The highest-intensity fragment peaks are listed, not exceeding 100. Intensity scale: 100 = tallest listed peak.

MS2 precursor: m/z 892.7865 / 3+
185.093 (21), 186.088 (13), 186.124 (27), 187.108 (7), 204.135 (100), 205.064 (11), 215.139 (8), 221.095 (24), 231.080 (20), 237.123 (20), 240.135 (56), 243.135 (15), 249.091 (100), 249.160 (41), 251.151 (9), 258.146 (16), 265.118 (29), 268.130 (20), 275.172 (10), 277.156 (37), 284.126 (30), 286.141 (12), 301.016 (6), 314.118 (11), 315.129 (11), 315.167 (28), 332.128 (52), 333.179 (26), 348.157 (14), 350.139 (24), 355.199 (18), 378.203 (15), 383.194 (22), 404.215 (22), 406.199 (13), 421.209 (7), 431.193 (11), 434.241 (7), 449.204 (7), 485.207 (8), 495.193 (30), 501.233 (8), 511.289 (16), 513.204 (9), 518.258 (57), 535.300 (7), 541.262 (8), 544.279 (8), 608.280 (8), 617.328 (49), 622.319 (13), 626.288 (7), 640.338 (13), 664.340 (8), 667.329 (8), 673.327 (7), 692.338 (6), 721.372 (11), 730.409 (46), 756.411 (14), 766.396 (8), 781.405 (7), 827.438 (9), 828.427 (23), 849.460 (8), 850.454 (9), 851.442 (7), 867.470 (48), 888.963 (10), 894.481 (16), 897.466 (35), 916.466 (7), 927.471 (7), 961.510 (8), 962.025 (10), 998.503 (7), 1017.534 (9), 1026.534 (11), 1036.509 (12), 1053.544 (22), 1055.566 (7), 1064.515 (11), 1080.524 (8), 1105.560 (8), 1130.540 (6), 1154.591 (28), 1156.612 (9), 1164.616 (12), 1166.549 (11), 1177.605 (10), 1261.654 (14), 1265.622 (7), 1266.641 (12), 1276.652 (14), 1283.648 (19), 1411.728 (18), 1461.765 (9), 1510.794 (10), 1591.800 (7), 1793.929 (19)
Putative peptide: M(ox)TTYLEKPADVKETWHLVNAEGK
Confidence: 99%
Other contenders: none
Mods: oxidation on M1
Elemental formula: C119H186N30O38S
Theoretical neutral mass: 2675.3265 Da
Mass error: +4.2 ppm
Matched intensity: 76%
Cleavages seen: 18 of 22
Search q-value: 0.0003
Source protein: Large ribosomal subunit protein uL13 (rplM, A0A0K2GC42)
Location: 1-23
Taxon: Nitrospira moscoviensis
Precursor neutral mass: 2675.338 Da
Peak assignments:
204.135 y_2
333.179 y_3
404.215 y_4
518.258 y_5
617.328 y_6
730.409 y_7
867.470 y_8
434.241 y_8^2
1053.544 y_9
1154.591 y_10
1283.648 y_11
1411.728 y_12
1510.794 y_13
1793.929 y_16
897.466 y_16^2
961.510 y_17^2
249.091 b_2
350.139 b_3
513.204 b_4
626.288 b_5
1166.549 b_10
1265.622 b_11
186.124 y_2-H2O
187.108 y_2-NH3
315.167 y_3-H2O
501.233 y_5-NH3
849.460 y_8-H2O
850.454 y_8-NH3
1036.509 y_9-NH3
888.963 y_16-NH3^2
1017.534 y_18-NH3^2
185.093 b_2-CH4SO
231.080 b_2-H2O
286.141 b_3-CH4SO
332.128 b_3-H2O
449.204 b_4-CH4SO
495.193 b_4-H2O
608.280 b_5-H2O
221.095 a_2
485.207 a_4
186.088 int NA
215.139 int LE-CO
237.123 int TY-CO
240.135 int EK-H2O
243.135 int LE
249.160 int YL-CO
251.151 int HL
258.146 int EK
265.118 int TY
277.156 int YL
284.126 int PAD
315.129 int NAE
355.199 int EKP
378.203 int TYL
383.194 int PADV
406.199 int YLE
511.289 int PADVK

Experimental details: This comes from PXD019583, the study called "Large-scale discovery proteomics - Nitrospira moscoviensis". The sample was taken from Nitrospira moscoviensis. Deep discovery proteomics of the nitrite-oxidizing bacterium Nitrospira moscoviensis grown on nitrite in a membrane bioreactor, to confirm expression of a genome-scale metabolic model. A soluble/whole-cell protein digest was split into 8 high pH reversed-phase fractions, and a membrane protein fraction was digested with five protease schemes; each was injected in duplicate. Sample details: strain: M-1; genome: NZ_CP011801.1; material: cells; medium: NOB mineral salts medium with nitrite; setting: membrane bioreactor, steady state; extract: membrane protein fraction (DDM solubilised). Digestion of the proteins employed trypsin. MS/MS acquired on Q Exactive.